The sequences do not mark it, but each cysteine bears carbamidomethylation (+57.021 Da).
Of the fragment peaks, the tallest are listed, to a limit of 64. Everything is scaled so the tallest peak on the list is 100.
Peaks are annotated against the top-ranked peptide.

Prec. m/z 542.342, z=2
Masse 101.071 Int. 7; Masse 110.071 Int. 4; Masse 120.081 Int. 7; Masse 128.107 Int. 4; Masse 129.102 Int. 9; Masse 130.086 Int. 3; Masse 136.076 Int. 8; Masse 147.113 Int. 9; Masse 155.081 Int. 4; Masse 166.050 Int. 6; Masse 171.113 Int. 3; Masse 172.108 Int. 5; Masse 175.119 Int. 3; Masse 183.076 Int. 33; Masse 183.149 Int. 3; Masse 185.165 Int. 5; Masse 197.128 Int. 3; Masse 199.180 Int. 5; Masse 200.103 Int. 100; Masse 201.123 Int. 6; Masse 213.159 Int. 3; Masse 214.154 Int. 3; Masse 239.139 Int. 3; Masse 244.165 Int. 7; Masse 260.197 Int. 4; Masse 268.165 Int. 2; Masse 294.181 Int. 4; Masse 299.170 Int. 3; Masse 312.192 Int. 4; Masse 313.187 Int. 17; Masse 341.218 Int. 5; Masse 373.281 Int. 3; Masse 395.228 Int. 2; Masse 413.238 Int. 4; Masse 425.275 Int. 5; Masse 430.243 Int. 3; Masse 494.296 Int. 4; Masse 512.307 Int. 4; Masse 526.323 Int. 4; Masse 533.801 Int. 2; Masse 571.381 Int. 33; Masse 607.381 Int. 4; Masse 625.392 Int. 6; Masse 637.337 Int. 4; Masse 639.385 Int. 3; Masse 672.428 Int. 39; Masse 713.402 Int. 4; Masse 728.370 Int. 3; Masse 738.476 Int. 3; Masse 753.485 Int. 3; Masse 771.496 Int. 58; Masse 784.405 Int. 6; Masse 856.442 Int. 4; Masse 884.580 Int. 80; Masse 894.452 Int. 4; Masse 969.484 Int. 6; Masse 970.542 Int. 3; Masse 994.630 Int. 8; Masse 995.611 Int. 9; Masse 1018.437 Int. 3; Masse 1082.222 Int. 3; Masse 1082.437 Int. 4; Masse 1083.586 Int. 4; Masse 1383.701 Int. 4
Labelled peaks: {"147.11": "y1 +K", "260.20": "y2 +L", "373.28": "y3 +L", "571.38": "y5 +PT", "672.43": "y6 +T", "771.50": "y7 +V", "884.58": "y8 +I", "200.10": "b2 +AQ", "313.19": "b3 +I", "129.10": "y1-H2O", "130.09": "y1-NH3", "753.49": "y7-H2O", "994.63": "y9-H2O", "995.61": "y9-NH3", "183.08": "b2-NH3", "395.23": "b4-NH3", "172.11": "a2", "185.17": "IV-CO internal", "201.12": "VT internal", "213.16": "IV internal", "294.18": "PTL-H2O internal", "312.19": "PTL internal", "341.22": "QIV internal", "413.24": "TPTL internal", "425.28": "PTLL internal", "101.07": "imm(Q)"}
Peptide call: AQIVTPTLLK
ID confidence: 0.99
Alternatives: none
Modified residues: none; Molecular formula: C50H90N12O14; Calculated mass: 1082.6699 Da; Intensity explained: 75%; Measured neutral mass: 1082.669 Da; Residues the ladder does not order: A1-Q2, P6-T7

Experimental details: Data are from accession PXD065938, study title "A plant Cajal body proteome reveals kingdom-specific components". Sample origin: Nicotiana benthamiana. Sample details: material: leaf nuclear fractions and isolated Cajal bodies; extract: fluorescence-activated sorted nuclei and particles, crosslink reversed; method: label-free, Orbitrap Exploris 480, top20 HCD; pooled peak list. Digested with trypsin. Peaks come from MaxQuant's processed lists, in which most multiply charged fragments are given as 1+.